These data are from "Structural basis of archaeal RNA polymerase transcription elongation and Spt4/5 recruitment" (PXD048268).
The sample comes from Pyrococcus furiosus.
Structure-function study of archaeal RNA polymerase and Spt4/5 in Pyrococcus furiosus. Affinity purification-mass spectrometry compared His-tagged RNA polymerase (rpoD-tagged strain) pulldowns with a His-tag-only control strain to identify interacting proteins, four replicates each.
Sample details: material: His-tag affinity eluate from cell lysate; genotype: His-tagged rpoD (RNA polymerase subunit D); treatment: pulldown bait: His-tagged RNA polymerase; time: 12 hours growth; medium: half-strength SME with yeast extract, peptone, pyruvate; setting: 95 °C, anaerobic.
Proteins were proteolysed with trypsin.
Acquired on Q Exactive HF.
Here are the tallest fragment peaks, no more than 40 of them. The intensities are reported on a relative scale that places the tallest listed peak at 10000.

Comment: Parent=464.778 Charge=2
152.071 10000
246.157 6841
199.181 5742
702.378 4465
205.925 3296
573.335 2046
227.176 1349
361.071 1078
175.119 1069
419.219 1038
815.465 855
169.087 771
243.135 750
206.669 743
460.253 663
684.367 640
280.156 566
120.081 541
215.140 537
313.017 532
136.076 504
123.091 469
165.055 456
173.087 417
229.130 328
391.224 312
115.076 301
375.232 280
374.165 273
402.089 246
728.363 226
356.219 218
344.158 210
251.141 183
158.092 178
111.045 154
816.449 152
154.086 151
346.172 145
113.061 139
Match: IIEIVDAR 99%
Modified residues: none
Elemental formula: C41H73N11O13
Intensity explained: 53%
Backbone bonds with an ion: 6 of 7
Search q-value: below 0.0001
Protein: DNA-directed RNA polymerase subunit Rpo1C (rpo1C, Q8U0M5)
Residues whose order the peaks leave open: V5-D6
Ion assignments: 158.092 y1-NH3, 175.119 y1, 199.181 a2, 215.140 internal IE-CO, 227.176 b2, 229.130 y2-NH3, 243.135 internal IE, 246.157 y2, 344.158 y3-NH3, 356.219 b3, 460.253 y4, 573.335 y5, 684.367 y6-H2O, 702.378 y6, 815.465 y7